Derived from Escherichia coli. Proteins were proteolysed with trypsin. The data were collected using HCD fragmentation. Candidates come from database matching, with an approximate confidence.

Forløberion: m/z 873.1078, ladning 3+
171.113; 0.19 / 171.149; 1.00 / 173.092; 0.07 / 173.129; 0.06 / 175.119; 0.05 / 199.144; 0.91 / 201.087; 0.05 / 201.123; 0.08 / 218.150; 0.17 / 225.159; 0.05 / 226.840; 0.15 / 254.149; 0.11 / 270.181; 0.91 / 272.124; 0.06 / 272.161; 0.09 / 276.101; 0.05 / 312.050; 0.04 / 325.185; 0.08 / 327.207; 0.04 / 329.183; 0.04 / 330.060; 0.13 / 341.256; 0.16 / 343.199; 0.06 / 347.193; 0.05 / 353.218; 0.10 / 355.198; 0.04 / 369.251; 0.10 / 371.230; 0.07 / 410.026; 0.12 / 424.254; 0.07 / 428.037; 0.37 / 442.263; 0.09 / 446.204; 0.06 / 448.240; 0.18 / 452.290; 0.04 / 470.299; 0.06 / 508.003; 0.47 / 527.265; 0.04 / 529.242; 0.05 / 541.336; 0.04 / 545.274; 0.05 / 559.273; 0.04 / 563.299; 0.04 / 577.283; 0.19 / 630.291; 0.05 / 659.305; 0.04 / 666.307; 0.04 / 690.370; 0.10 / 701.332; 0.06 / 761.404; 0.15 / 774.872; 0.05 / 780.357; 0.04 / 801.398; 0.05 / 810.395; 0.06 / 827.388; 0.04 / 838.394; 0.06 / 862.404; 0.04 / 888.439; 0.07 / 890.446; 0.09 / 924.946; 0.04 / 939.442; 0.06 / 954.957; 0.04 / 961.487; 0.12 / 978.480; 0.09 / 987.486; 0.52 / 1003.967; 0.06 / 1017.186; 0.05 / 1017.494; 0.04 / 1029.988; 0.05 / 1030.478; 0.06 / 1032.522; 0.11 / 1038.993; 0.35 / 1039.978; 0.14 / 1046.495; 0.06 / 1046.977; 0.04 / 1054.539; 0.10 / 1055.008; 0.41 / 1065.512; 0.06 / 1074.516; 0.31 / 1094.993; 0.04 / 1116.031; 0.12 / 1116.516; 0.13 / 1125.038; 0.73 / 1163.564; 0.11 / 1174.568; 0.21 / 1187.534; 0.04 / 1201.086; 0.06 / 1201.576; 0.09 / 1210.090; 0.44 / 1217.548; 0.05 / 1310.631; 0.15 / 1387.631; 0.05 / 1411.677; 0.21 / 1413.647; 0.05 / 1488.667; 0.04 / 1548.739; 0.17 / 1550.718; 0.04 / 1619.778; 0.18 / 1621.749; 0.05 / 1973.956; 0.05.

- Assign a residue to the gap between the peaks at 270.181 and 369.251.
  The gap comes to 99.070. The residue that fits is valine (V), residue mass 99.068.

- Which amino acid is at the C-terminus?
  K (lysine).

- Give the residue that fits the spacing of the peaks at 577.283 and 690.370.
  A difference of 113.087 is observed; it matches leucine or isoleucine (L/I), residue mass 113.084.

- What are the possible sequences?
  VVAVTACPTGVAHTFMAAEAIETEAK
Est. probability: 99%

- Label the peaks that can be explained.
  171.113: int VA; 171.149: a2; 173.092: int TA; 199.144: b2; 201.087: int AE; 201.123: y2-NH3; 218.150: y2; 254.149: int AVT-H2O; 270.181: b3; 272.124: int AAE; 272.161: int AVT; 276.101: int TAC; 329.183: y3-H2O; 341.256: a4; 343.199: int AVTA; 347.193: y3; 355.198: int PTGV; 369.251: b4; 371.230: int VAVT; 448.240: y4; 452.290: b5-H2O; 470.299: b5; 541.336: b6; 559.273: y5-H2O; 577.283: y5; 690.370: y6; 761.404: y7; 774.872: y14++; 810.395: y15++; 888.439: y17++; 890.446: y8; 961.487: y9; 978.480: y19-H2O++; 987.486: y19++; 1029.988: y20-H2O++; 1030.478: y20-NH3++; 1032.522: y10; 1038.993: y20++; 1065.512: y21-H2O++; 1074.516: y21++; 1116.031: y22-H2O++; 1116.516: y22-NH3++; 1125.038: y22++; 1163.564: y11; 1174.568: y23++; 1201.086: y24-H2O++; 1201.576: y24-NH3++; 1210.090: y24++; 1310.631: y12; 1411.677: y13; 1548.739: y14; 1619.778: y15; 1973.956: y19

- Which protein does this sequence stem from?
  PTS system fructose-specific EIIB'BC component (fruA, P20966), residues 106 to 131.